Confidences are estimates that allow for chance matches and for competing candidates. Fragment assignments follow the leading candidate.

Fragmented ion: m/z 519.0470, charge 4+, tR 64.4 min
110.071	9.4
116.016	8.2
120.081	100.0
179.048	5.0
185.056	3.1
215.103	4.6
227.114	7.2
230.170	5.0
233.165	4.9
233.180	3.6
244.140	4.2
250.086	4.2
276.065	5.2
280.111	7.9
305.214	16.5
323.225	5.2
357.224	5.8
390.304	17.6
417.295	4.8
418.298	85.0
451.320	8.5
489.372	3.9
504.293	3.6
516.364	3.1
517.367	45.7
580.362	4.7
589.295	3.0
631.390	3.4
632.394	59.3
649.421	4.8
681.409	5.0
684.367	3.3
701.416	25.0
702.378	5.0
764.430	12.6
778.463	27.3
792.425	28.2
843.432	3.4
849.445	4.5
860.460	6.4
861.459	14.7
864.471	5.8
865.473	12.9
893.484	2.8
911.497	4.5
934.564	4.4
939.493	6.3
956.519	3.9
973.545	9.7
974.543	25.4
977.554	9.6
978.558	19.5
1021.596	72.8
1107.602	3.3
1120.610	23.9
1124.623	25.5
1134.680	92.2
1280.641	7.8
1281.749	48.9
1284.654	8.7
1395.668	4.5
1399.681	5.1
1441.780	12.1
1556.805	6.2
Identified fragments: y1 451.320 | y2 580.362 | y3 681.409 | y4 778.463 | y5 934.564 | y6 1021.596 | y7 1134.680 | y8 1281.749 | y9 1441.780 | y10 1556.805 | b1 418.298 | b2 517.367 | b3 632.394 | b4 792.425 | b5 939.493 | a1 390.304 | a2 489.372 | a4 764.430 | a5 911.497 | VD internal 215.103 | SR internal 244.140 | DC[Carbamidomethyl] internal 276.065 | ISR internal 357.224 | FISR internal 504.293 | F immonium 120.081 | whole tag 305.214
Best match: [TMTpro]-LVDC[Carbamidomethyl]FISRPTEK[TMTpro]
Assignment confidence: very high, 99%
Other contenders: none in contention
PTMs: a TMTpro tag on the N-terminus, carbamidomethylation on C4 and a TMTpro tag on K12
Chemical formula: C80[13C]14H155N19[15N]4O26S
Calculated monoisotopic mass: 2072.1585 Da
Intensity explained: 69%
From protein: Gap junction protein (Gjb6, A6KHB2)
Location: 177-188
Organism: Rattus norvegicus
Precursor neutral mass: 2072.159 Da
Termini: one end was not made by the enzyme

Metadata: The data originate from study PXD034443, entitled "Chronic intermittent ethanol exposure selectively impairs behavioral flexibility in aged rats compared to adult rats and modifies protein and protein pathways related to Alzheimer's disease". Organism(s): Rattus norvegicus. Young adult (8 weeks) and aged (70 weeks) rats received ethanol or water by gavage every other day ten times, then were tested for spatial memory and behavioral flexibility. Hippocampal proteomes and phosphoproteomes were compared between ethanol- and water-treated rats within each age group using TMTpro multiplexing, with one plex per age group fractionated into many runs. The protease used was trypsin. Instrument = Q Exactive HF.